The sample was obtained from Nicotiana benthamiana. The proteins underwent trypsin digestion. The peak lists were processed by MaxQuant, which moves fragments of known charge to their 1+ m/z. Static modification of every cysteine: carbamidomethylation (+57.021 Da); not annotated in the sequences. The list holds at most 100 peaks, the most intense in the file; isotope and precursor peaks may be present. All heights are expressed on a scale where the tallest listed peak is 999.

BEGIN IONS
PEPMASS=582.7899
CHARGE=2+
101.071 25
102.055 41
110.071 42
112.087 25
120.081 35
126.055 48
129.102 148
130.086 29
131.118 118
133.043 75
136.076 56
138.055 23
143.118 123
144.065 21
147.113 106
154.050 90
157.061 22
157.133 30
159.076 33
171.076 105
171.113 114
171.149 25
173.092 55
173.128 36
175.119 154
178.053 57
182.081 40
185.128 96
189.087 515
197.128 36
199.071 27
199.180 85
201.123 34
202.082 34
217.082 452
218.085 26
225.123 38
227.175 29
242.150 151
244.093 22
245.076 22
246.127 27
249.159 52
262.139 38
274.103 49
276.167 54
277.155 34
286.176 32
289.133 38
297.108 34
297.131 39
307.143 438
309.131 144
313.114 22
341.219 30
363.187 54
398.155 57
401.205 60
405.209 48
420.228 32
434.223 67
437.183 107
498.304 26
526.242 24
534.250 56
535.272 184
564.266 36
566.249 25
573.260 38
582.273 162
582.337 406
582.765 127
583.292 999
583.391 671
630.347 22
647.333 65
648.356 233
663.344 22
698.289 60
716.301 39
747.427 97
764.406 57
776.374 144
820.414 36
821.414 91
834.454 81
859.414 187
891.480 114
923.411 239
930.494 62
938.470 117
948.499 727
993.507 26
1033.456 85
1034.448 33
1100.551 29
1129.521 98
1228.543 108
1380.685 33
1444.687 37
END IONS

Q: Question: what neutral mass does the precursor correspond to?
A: The neutral mass is 1163.565 Da, from (m/z − 1.00728) × 2.

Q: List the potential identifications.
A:
1) SEGGSVLTATDK [0.99]

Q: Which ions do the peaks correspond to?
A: [(147.113, "y1"), (262.139, "y2"), (363.187, "y3"), (434.223, "y4"), (535.272, "y5"), (648.356, "y6"), (747.427, "y7"), (834.454, "y8"), (891.480, "y9"), (948.499, "y10"), (217.082, "b2"), (274.103, "b3"), (129.102, "y1-H2O"), (130.086, "y1-NH3"), (630.347, "y6-H2O"), (930.494, "y10-H2O"), (199.071, "b2-H2O"), (313.114, "b4-H2O"), (189.087, "a2"), (202.082, "internal-GGS"), (244.093, "internal-EGG"), (286.176, "internal-LTA"), (102.055, "immonium E"), (218.085, "b2+i")]

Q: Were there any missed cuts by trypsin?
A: Count: 0.

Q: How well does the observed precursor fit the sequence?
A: m/z calculated: 582.7908. Resulting error: -1.5 ppm.